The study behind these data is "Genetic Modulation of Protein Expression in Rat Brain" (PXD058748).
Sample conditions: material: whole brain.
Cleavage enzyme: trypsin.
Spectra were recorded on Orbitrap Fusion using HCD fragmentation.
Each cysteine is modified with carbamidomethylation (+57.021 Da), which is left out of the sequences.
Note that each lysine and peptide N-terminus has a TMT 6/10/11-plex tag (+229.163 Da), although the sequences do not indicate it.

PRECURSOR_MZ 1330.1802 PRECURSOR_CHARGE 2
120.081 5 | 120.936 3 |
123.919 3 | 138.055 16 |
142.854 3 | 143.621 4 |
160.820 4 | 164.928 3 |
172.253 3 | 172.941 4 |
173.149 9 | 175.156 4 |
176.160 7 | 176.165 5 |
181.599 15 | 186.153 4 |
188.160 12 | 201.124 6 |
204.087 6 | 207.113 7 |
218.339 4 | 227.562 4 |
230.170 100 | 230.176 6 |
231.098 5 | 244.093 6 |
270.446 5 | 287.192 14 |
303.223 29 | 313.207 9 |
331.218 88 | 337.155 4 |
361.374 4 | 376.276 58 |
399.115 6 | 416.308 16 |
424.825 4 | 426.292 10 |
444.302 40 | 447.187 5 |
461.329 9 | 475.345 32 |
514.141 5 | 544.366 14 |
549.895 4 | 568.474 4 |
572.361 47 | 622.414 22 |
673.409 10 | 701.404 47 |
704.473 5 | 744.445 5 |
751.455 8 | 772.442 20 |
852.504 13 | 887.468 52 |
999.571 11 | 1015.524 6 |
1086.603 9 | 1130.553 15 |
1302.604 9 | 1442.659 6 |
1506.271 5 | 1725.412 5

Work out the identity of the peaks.
| m/z | ion |
|---|---|
| 376.276 | y(1) +K |
| 475.345 | y(2) +V |
| 622.414 | y(3) +F |
| 751.455 | y(4) +E |
| 852.504 | y(5) +T |
| 999.571 | y(6) +F |
| 1086.603 | y(7) +S |
| 331.218 | b(1) +T |
| 444.302 | b(2) +I |
| 572.361 | b(3) +Q |
| 701.404 | b(4) +E |
| 772.442 | b(5) +A |
| 887.468 | b(6) +D |
| 1015.524 | b(7) +Q |
| 1130.553 | b(8) +D |
| 1302.604 | b(10) +GD |
| 426.292 | b(2)-H2O |
| 1442.659 | b(12)-H2O |
| 303.223 | a(1) |
| 416.308 | a(2) |
| 544.366 | a(3) |
| 673.409 | a(4) |
| 744.445 | a(5) |
| 201.124 | internal-IS |
| 231.098 | internal-TE |
| 244.093 | internal-DQ |
| 120.081 | immonium F |
| 230.170 | whole tag |

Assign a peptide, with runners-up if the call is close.
  TIQEADQDGDSAISFTEFVK: 99%

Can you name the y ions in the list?
y1, y2, y3, y4, y5, y6 and y7.

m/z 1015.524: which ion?
mz=1015.524; ion=b(7); description=the first 7 residues (TIQEADQ), charge 1+

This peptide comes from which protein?
Calcineurin B homologous protein 1 (Chp1, P61023), residues 159 to 178; it is shared, with other genes numbering 3.

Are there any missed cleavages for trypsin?
None were missed.